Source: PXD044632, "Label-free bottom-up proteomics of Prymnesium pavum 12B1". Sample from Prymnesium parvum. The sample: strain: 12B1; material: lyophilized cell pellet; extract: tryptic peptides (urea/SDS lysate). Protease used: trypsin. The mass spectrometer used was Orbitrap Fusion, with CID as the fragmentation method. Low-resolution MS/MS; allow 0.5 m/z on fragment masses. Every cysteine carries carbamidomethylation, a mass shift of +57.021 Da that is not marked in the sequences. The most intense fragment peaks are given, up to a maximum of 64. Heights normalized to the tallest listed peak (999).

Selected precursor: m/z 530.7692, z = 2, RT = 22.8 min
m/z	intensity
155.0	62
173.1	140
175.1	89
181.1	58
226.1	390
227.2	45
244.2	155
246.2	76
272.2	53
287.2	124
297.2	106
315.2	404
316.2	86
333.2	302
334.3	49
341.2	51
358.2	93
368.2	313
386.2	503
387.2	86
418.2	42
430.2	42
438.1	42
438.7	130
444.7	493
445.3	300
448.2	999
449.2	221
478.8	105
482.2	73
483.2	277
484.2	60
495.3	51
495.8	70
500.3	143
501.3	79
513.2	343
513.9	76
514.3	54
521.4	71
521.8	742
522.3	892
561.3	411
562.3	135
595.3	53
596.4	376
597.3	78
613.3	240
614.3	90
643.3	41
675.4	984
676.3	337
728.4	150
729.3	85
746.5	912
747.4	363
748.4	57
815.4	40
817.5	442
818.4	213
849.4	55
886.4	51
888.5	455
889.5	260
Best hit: ATAAANIDSAR (confident)
Elemental formula: C42H73N15O17
Precursor error: -6.6 ppm
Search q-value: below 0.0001
Protein: 26S proteasome non-ATPase regulatory subunit 2 homolog (AB1Y20_005134, A0AB34J3F8)
Organism: Prymnesium parvum
Precursor neutral mass: 1059.524 Da
Fragment ions:
155.0	62	b2-H2O
173.1	140	b2
175.1	89	y1
181.1	58	n/a
226.1	390	b3-H2O
227.2	45	n/a
244.2	155	b3
246.2	76	y2
272.2	53	n/a
287.2	124	a4
297.2	106	b4-H2O
315.2	404	b4
316.2	86	n/a
333.2	302	y3
334.3	49	n/a
341.2	51	n/a
358.2	93	n/a
368.2	313	b5-H2O
386.2	503	b5
387.2	86	b5 iso1
418.2	42	n/a
430.2	42	y4-H2O
438.1	42	n/a
438.7	130	n/a
444.7	493	y9^2
445.3	300	n/a
448.2	999	y4
449.2	221	y4 iso1
478.8	105	n/a
482.2	73	b6-H2O
483.2	277	b6-NH3
484.2	60	b6-NH3 iso1
495.3	51	y10^2
495.8	70	n/a
500.3	143	b6
501.3	79	n/a
513.2	343	n/a
513.9	76	n/a
514.3	54	n/a
521.4	71	n/a
521.8	742	prec-H2O^2
522.3	892	n/a
561.3	411	y5
562.3	135	y5 iso1
595.3	53	b7-H2O
596.4	376	b7-NH3
597.3	78	b7-NH3 iso1
613.3	240	b7
614.3	90	b7 iso1
643.3	41	n/a
675.4	984	y6
676.3	337	y6 iso1
728.4	150	b8
729.3	85	b8 iso1
746.5	912	y7
747.4	363	y7 iso1
748.4	57	n/a
815.4	40	b9
817.5	442	y8
818.4	213	y8 iso1
849.4	55	n/a
886.4	51	b10
888.5	455	y9
889.5	260	y9 iso1